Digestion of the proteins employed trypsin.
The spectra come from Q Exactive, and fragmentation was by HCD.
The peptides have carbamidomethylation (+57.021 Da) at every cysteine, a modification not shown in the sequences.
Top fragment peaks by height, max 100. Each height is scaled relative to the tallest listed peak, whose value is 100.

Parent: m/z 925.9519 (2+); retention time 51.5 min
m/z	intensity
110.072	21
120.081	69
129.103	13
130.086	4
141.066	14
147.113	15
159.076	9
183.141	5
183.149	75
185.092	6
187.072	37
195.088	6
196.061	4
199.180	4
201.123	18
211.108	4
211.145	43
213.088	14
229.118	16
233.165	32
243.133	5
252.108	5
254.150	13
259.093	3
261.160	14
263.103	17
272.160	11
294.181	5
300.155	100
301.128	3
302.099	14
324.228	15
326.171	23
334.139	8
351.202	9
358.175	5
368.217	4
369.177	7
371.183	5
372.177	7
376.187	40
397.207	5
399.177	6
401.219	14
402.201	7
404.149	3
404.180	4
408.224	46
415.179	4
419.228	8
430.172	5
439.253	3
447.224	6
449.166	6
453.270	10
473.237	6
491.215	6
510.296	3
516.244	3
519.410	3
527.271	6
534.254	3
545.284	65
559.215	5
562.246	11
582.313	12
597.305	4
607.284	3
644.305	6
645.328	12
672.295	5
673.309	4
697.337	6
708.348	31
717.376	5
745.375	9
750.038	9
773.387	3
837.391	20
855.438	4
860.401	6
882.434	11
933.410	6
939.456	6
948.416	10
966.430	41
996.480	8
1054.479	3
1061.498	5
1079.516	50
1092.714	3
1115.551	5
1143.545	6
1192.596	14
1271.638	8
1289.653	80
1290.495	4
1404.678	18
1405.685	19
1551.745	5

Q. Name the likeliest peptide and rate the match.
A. ADLFDPIIEEYHGGFK
Conf.: 99%

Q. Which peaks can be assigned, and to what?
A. y1 (147.11), y2 (294.18), y3 (351.20), y4 (408.22), y5 (545.28), y6 (708.35), y7 (837.39), y8 (966.43), y9 (1079.52), y10 (1192.60), y11 (1289.65), y11++ (645.33), y12 (1404.68), y13 (1551.75), b2 (187.07), b3 (300.16), b4 (447.22), b5 (562.25), y1-H2O (129.10), y1-NH3 (130.09), y8-H2O (948.42), y9-H2O (1061.50), y11-H2O (1271.64), a2 (159.08), a3 (272.16), a4 (419.23), a5 (534.25), PI-CO internal (183.15), DP-CO internal (185.09), HG internal (195.09), DL-CO internal (201.12), PI internal (211.15), DP internal (213.09), DL internal (229.12), LF-CO internal (233.17), IE internal (243.13), HGG internal (252.11), EE internal (259.09), LF internal (261.16), FD internal (263.10), YH internal (301.13), PII internal (324.23), DPI internal (326.17), IEE internal (372.18), DLF internal (376.19), HGGF internal (399.18), EYH internal (430.17), DPII internal (439.25), PIIE internal (453.27), LFDP internal (473.24), DLFD internal (491.22), EEYH internal (559.22), PIIEE internal (582.31), PIIEEY internal (745.38), imm. H (110.07), imm. F (120.08), y12 isotope (1405.69)

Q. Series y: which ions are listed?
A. y1, y2, y3, y4, y5, y6, y7, y8, y9, y10, y11, y12 and y13.

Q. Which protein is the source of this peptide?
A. Arginine kinase (A0A1I8ILA6), residues 108 to 123 (not unique: other genes encoding it, 12).

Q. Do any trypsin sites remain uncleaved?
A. None were missed.